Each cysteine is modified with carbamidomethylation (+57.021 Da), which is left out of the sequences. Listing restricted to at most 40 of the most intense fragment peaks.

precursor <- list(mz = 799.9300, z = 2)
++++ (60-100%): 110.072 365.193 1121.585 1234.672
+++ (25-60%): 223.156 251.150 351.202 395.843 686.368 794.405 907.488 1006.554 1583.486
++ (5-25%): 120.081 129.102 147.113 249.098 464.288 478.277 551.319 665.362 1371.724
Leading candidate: VQHIDVLENSLGFK
Probability: 0.99
Modifications: none | Mass error: -0.6 ppm | Bonds covered: 11 of 13 | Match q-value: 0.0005
Annotated peaks: Imm-H (110.072), Imm-F (120.081), y1-H2O (129.102), y1 (147.113), internal HI-CO (223.156), internal HI (251.150), y3 (351.202), b3 (365.193), y4 (464.288), b4 (478.277), y5 (551.319), y6 (665.362), y12++ (686.368), y7 (794.405), y8 (907.488), y9 (1006.554), y10 (1121.585), y11 (1234.672), y12 (1371.724)

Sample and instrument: Organism of origin: Rattus norvegicus. The sample: method: nanoLC-MS/MS, data-dependent acquisition, label-free. Peptides were generated by digestion with trypsin.